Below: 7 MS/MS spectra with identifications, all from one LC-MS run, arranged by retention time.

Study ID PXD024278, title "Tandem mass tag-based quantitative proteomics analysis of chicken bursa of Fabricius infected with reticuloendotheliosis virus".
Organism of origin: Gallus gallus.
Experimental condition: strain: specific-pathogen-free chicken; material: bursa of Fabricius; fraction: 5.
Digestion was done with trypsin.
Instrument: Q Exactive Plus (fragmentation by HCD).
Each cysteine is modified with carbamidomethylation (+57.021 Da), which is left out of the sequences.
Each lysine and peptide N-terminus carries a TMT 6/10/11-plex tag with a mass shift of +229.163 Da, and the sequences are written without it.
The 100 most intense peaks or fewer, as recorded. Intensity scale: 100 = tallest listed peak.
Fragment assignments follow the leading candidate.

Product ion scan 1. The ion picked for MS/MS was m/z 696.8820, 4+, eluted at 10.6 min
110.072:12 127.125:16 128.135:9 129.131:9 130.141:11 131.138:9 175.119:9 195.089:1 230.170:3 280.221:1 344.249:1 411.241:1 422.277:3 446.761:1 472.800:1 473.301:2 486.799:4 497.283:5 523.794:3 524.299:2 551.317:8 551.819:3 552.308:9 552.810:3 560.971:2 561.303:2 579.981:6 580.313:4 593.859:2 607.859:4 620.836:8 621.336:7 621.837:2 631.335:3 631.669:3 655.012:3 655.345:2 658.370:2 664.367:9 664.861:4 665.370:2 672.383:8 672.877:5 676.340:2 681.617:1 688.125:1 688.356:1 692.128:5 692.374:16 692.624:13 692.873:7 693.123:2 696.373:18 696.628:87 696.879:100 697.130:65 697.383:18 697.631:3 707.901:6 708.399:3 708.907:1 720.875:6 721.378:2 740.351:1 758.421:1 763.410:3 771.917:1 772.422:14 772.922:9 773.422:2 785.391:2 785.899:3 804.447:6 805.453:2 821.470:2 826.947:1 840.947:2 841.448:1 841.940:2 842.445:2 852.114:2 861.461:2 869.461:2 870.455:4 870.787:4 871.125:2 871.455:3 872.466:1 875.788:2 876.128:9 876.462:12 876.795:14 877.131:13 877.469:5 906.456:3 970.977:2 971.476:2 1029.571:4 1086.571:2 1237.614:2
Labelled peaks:
110.072	immonium H
127.125	reporter
128.135	reporter
129.131	reporter
130.141	reporter
131.138	reporter
175.119	y1
195.089	internal HG
230.170	whole tag
411.241	y7(2+)
422.277	b3(2+)
446.761	y8(2+)
486.799	b4(2+)
497.283	y4
523.794	y10(2+)
524.299	y10(2+) iso1
551.317	b5(2+)
551.819	b5(2+) iso1
552.308	y11(2+)
552.810	y11(2+) iso1
560.971	b10(3+)
561.303	b10(3+) iso1
579.981	b11(3+)
580.313	b11(3+) iso1
607.859	b6(2+)
620.836	y12(2+)
621.336	y12(2+) iso1
621.837	y12(2+) iso2
631.335	b13(3+)
631.669	b13(3+) iso1
655.012	b14(3+)
655.345	b14(3+) iso1
672.383	b7(2+)
676.340	y13-18(2+)
692.128	precursor-18(4+)
692.374	precursor-17(4+)
692.624	precursor-17(4+) iso1
692.873	precursor-17(4+) iso2
693.123	precursor-17(4+) iso3
696.628	precursor(4+)
696.879	precursor(4+) iso1
697.130	precursor(4+) iso2
697.383	precursor(4+) iso3
707.901	b8(2+)
708.399	b8(2+) iso1
708.907	b8(2+) iso2
720.875	y14(2+)
721.378	y14(2+) iso1
763.410	b9-18(2+)
772.422	b9(2+)
772.922	b9(2+) iso1
773.422	b9(2+) iso2
785.391	y15(2+)
785.899	y15(2+) iso1
804.447	y7-17
805.453	y7-17 iso1
821.470	y7
840.947	b10(2+)
841.448	b10(2+) iso1
841.940	y16(2+)
842.445	y16(2+) iso1
869.461	b11(2+)
870.455	b20(3+)
870.787	b20(3+) iso1
871.125	b20(3+) iso2
871.455	b20(3+) iso3
906.456	y17(2+)
970.977	y18(2+)
971.476	y18(2+) iso1
1029.571	y10-17
1086.571	y11-17
Assignment: KQQEELEAEHGPGAPARPPQR picked at isotope +1
Certainty: very high

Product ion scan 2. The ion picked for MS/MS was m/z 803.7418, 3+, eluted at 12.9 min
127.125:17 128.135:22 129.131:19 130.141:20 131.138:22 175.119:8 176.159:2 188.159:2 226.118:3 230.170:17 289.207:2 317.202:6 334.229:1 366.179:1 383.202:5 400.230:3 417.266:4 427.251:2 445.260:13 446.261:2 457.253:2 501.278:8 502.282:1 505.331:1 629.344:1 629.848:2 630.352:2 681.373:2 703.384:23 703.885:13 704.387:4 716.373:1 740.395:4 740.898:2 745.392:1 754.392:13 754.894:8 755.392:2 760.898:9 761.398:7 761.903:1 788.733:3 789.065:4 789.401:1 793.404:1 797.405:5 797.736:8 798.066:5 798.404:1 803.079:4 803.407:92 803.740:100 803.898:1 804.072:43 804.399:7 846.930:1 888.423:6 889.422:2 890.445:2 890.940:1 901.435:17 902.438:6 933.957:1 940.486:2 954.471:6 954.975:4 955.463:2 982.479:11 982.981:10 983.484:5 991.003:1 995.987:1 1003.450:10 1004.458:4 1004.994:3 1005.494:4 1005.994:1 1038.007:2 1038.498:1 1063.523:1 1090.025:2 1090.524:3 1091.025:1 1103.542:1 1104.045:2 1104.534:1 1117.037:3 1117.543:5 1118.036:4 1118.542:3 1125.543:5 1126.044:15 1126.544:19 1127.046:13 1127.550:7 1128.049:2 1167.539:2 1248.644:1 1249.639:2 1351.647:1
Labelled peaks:
127.125	reporter
128.135	reporter
129.131	reporter
130.141	reporter
131.138	reporter
175.119	y1
226.118	internal QP
230.170	whole tag
289.207	a1
317.202	b1
383.202	y3-17
400.230	y3
417.266	a2
427.251	b2-18
445.260	b2
446.261	b2 iso1
501.278	y4
502.282	y4 iso1
505.331	internal FK
629.344	b4
629.848	y9(2+)
630.352	y9(2+) iso1
703.384	y10(2+)
703.885	y10(2+) iso1
704.387	y10(2+) iso2
716.373	b5
745.392	b10-18(2+)
754.392	b10(2+)
754.894	b10(2+) iso1
755.392	b10(2+) iso2
760.898	y11(2+)
761.398	y11(2+) iso1
761.903	y11(2+) iso2
797.405	precursor-18(3+)
797.736	precursor-18(3+) iso1
798.066	precursor-18(3+) iso2
798.404	precursor-18(3+) iso3
803.407	precursor(3+)
803.740	precursor(3+) iso1
804.072	precursor(3+) iso2
888.423	b7
889.422	b7 iso1
890.445	y14(2+)
890.940	y14(2+) iso1
901.435	y8
902.438	y8 iso1
933.957	y15(2+)
954.471	b14(2+)
954.975	b14(2+) iso1
982.479	y16(2+)
982.981	y16(2+) iso1
983.484	y16(2+) iso2
995.987	b15-18(2+)
1003.450	b8
1004.458	b8 iso1
1004.994	b15(2+)
1005.494	b15(2+) iso1
1005.994	b15(2+) iso2
1117.543	b17(2+)
1118.036	b17(2+) iso1
1118.542	b17(2+) iso2
Assignment: SQPSSGDDFKPSSETPQR picked at isotope +1
Certainty: very high

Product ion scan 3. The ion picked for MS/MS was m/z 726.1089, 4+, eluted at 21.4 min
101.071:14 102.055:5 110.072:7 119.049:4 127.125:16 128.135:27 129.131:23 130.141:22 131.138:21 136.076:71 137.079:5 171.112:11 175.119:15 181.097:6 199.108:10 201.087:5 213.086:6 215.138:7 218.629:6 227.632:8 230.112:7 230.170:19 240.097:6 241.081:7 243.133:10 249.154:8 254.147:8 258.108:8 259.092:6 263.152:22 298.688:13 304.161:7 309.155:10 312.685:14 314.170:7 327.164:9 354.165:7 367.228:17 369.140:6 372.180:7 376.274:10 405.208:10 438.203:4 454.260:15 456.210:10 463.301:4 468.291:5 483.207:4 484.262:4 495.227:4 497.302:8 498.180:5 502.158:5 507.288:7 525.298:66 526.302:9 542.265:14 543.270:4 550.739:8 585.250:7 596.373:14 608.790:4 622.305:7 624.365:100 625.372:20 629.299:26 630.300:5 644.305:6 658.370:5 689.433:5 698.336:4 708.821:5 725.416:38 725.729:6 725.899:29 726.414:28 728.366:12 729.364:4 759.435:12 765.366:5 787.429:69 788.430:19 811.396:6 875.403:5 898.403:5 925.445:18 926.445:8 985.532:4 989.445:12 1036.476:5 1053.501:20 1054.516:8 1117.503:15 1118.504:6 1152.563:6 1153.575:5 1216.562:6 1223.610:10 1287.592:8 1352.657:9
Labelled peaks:
101.071	immonium Q
102.055	immonium E
110.072	immonium H
127.125	reporter
128.135	reporter
129.131	reporter
130.141	reporter
131.138	reporter
136.076	immonium Y
137.079	immonium Y iso1
171.112	internal AV
175.119	y1
181.097	internal PT-18
199.108	internal PT
201.087	internal EA
215.138	internal EL-28
218.629	b2-18(2+)
227.632	b2(2+)
230.112	internal TQ
230.170	whole tag
240.097	internal QE-18
241.081	internal EE-18
243.133	internal EL
254.147	b3-18(2+)
258.108	internal QE
259.092	internal EE
263.152	b3(2+)
304.161	y2
309.155	internal PTQ-18
312.685	b4(2+)
314.170	internal LEA
327.164	internal PTQ
367.228	b1
405.208	y3
438.203	y7(2+)
454.260	b2
456.210	internal PTQE
484.262	b7-18(2+)
495.227	y8(2+)
497.302	a3
507.288	b3-18
525.298	b3
526.302	b3 iso1
542.265	y4
543.270	y4 iso1
550.739	y9-17(2+)
585.250	internal PTQEE
596.373	a4
608.790	y10(2+)
624.365	b4
625.372	b4 iso1
629.299	y5
630.300	y5 iso1
644.305	y11(2+)
698.336	internal PTQEEL
728.366	y6
729.364	y6 iso1
759.435	a5
765.366	y13(2+)
787.429	b5
788.430	b5 iso1
875.403	y7
925.445	y8-64
926.445	y8-64 iso1
985.532	b7
989.445	y8
1053.501	y9-64
1117.503	y9
1118.504	y9 iso1
1216.562	y10
1223.610	y11-64
1352.657	y12-64
Assignment: HSAVYPTQEELEAVQNM[Oxidation]VSHTER picked at isotope +1
Certainty: very high

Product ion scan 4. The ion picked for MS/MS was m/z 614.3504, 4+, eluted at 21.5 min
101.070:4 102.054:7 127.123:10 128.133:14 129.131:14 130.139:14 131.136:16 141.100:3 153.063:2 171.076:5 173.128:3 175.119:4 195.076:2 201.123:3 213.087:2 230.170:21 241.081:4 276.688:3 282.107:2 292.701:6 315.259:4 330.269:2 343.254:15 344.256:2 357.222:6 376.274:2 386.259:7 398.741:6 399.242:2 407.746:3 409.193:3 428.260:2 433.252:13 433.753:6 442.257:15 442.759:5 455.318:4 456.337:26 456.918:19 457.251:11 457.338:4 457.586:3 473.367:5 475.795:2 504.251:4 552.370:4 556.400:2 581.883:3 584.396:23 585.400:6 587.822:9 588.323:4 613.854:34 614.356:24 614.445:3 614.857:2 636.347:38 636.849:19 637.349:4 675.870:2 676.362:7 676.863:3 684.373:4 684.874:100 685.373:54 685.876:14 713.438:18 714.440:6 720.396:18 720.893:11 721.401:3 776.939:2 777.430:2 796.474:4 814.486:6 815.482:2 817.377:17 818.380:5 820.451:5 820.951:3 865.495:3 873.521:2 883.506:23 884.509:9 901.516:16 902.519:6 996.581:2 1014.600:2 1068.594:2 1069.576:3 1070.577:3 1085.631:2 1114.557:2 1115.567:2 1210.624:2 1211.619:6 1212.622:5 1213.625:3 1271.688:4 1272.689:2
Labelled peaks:
101.070	immonium Q
102.054	immonium E
127.123	reporter
128.133	reporter
129.131	reporter
130.139	reporter
131.136	reporter
173.128	internal SL-28
175.119	y1
201.123	internal SL
230.170	whole tag
315.259	a1
343.254	b1
344.256	b1 iso1
409.193	y7(2+)
455.318	internal PK
456.337	b2
456.918	y10(3+)
457.251	y10(3+) iso1
457.338	b2 iso1
457.586	y10(3+) iso2
504.251	y4
552.370	internal PPK
556.400	a3
584.396	b3
585.400	b3 iso1
587.822	y8(2+)
588.323	y8(2+) iso1
636.347	y9(2+)
636.849	y9(2+) iso1
637.349	y9(2+) iso2
675.870	y10-18(2+)
676.362	y10-17(2+)
676.863	y10-17(2+) iso1
684.874	y10(2+)
685.373	y10(2+) iso1
685.876	y10(2+) iso2
713.438	b4
714.440	b4 iso1
720.396	y11(2+)
720.893	y11(2+) iso1
721.401	y11(2+) iso2
776.939	y12(2+)
796.474	b5-18
814.486	b5
817.377	y7
818.380	y7 iso1
820.451	y13(2+)
820.951	y13(2+) iso1
865.495	internal PPKPSE
873.521	a6
883.506	b6-18
884.509	b6-18 iso1
901.516	b6
902.519	b6 iso1
1014.600	b7
1085.631	b8
1271.688	y9
1272.689	y9 iso1
Assignment: IIQETSLAPPKPSENNTR picked at isotope +1
Certainty: very high

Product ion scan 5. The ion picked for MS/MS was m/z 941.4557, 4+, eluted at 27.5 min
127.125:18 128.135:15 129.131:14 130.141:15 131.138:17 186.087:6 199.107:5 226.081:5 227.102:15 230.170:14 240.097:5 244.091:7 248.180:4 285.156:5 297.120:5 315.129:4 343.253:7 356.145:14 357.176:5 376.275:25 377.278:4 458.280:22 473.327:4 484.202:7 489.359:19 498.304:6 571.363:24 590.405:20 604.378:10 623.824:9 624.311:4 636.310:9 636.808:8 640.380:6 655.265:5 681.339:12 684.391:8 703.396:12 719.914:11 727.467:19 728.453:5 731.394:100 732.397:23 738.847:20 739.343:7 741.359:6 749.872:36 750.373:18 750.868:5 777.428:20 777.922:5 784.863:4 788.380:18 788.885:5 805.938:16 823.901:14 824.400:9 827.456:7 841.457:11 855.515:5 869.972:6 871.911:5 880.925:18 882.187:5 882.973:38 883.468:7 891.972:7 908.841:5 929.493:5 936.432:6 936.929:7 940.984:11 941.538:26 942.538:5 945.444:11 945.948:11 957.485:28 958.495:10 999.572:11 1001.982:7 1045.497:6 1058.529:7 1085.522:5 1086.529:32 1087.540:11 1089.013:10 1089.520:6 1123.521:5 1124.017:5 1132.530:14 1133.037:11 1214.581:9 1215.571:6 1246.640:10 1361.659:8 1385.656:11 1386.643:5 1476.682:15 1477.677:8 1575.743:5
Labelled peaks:
127.125	reporter
128.135	reporter
129.131	reporter
130.141	reporter
131.138	reporter
186.087	internal QG
199.107	internal PE-28
226.081	internal EN-18
227.102	internal PE
230.170	whole tag
244.091	internal EN
285.156	internal GNL
297.120	internal EQG-18
315.129	internal EQG
343.253	b1
356.145	internal PEE
357.176	internal LEN
376.275	y1
377.278	y1 iso1
458.280	b2
484.202	internal PEEQ
489.359	y2
571.363	b3
590.405	y3
623.824	y9(2+)
655.265	internal PEEQGN
681.339	y10(2+)
703.396	a4
727.467	y4
731.394	b4
732.397	b4 iso1
738.847	y11(2+)
739.343	y11(2+) iso1
788.380	y12(2+)
788.885	y12(2+) iso1
823.901	y13(2+)
824.400	y13(2+) iso1
855.515	y5
871.911	y14-18(2+)
880.925	y14(2+)
929.493	a6
936.432	y15-18(2+)
936.929	y15-18(2+) iso1
945.444	y15(2+)
945.948	y15(2+) iso1
957.485	b6
958.495	b6 iso1
999.572	y7
1001.982	y16(2+)
1045.497	y17(2+)
1058.529	a7
1086.529	b7
1087.540	b7 iso1
1089.013	y18(2+)
1089.520	y18(2+) iso1
1123.521	y19-18(2+)
1124.017	y19-18(2+) iso1
1132.530	y19(2+)
1133.037	y19(2+) iso1
1214.581	b8
1246.640	y9
1361.659	y10
1385.656	b10
1476.682	y11
1477.677	y11 iso1
1575.743	y12
Assignment: IDICPEEQGNLSSSLENAVDDCSGSQHTLK picked at isotope +1
Certainty: very high

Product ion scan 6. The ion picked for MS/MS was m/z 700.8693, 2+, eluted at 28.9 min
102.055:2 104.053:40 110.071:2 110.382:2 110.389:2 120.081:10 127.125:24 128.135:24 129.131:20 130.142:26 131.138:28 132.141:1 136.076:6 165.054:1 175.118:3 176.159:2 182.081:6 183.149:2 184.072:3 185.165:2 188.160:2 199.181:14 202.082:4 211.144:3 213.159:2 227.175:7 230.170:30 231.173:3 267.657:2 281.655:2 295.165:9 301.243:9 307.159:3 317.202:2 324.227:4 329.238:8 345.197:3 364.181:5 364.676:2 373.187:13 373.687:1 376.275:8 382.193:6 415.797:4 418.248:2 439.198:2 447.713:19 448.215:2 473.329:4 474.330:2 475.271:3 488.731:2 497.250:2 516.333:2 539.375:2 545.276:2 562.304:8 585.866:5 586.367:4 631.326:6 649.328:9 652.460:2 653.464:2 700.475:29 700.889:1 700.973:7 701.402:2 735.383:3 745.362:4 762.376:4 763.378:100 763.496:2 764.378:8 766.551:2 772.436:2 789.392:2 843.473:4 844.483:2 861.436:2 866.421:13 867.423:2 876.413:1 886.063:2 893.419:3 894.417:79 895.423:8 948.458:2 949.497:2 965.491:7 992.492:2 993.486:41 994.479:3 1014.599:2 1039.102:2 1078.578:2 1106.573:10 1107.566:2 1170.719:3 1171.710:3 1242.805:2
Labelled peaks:
104.053	immonium M
127.125	reporter
128.135	reporter
129.131	reporter
130.142	reporter
131.138	reporter
132.141	reporter iso1
136.076	immonium Y
182.081	y1
184.072	internal SN-18
185.165	internal VL-28
199.181	internal LL-28
202.082	internal SN
213.159	internal VL
227.175	internal LL
230.170	whole tag
231.173	whole tag iso1
295.165	y2
317.202	b1
418.248	b2
475.271	b3
562.304	b4
631.326	b5-18
649.328	b5
735.383	y6-17
745.362	b6-18
763.378	b6
764.378	b6 iso1
866.421	a7
867.423	a7 iso1
876.413	b7-18
894.417	b7
895.423	b7 iso1
965.491	a8
993.486	b8
1078.578	a9
1106.573	b9
Assignment: STGSSNMVLLY
Certainty: very high

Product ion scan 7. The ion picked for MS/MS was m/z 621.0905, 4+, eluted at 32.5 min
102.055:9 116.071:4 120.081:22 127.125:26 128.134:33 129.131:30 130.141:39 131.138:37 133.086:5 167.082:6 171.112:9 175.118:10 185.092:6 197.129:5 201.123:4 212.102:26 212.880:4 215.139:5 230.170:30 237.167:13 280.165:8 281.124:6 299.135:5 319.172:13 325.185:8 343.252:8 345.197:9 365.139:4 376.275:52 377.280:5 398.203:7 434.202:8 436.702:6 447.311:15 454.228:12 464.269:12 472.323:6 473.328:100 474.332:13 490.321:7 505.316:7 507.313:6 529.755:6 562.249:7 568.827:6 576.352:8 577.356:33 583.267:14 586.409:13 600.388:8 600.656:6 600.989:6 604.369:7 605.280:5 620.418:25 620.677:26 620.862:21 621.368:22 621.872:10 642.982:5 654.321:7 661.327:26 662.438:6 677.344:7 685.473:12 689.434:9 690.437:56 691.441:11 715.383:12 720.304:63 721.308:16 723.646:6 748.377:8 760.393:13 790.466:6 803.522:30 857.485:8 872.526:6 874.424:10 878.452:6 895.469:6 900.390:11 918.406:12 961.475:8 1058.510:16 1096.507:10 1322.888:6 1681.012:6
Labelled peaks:
102.055	immonium E
127.125	reporter
128.134	reporter
129.131	reporter
130.141	reporter
131.138	reporter
230.170	whole tag
237.167	y2(2+)
325.185	internal PNI
345.197	b1
376.275	y1
377.280	y1 iso1
454.228	internal PNIE
473.328	y2
474.332	y2 iso1
583.267	internal PNIEE
586.409	y3
605.280	b3
685.473	y4
720.304	b4
721.308	b4 iso1
900.390	b6-18
918.406	b6
1096.507	b8-18
Assignment: DMEDPTPVPNIEEVVLPK picked at isotope +1
Certainty: high